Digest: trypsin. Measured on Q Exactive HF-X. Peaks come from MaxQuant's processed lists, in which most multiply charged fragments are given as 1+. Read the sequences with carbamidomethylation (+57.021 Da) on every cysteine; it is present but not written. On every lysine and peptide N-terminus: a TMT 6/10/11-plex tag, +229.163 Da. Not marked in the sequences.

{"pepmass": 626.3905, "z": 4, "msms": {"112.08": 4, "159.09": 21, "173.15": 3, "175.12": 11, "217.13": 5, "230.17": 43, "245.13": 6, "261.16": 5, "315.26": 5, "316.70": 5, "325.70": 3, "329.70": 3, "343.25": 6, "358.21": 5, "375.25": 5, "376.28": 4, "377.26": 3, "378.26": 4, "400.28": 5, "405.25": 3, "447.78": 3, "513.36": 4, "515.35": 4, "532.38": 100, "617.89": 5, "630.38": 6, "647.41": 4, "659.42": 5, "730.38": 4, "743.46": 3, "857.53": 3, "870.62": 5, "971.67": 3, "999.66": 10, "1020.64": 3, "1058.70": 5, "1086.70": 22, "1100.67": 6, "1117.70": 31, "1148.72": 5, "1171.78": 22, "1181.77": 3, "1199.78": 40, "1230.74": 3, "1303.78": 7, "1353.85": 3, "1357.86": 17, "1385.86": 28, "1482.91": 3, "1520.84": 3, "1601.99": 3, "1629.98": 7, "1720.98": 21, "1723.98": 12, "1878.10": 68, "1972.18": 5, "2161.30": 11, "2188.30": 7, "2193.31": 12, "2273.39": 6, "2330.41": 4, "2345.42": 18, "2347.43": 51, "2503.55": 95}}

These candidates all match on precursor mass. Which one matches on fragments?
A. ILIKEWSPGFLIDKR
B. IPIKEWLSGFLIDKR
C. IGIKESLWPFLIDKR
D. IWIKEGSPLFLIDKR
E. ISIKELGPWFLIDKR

Best fit: C
b and y ions that find a matching peak: 7 for A, 7 for B, 16 for C, 9 for D and 9 for E.

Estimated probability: 0.99
Fragment matches:
  159.09 W immonium
  175.12 y1
  217.13 internal PF-CO
  230.17 tag ion
  245.13 internal PF
  261.16 internal FL
  315.26 a1
  343.25 b1
  358.21 internal PFL
  400.28 b2
  513.36 b3
  515.35 y2-NH3
  532.38 y2
  630.38 y3-NH3
  647.41 y3
  743.46 y4-NH3
  870.62 b4
  971.67 a5
  999.66 b5
  1020.64 y6
  1058.70 a6
  1086.70 b6
  1100.67 y7-NH3
  1117.70 y7
  1171.78 a7
  1181.77 b7-H2O
  1199.78 b7
  1303.78 y8
  1357.86 a8
  1385.86 b8
  1482.91 b9
  1601.99 a10
  1629.98 b10
  1972.18 y12-H2O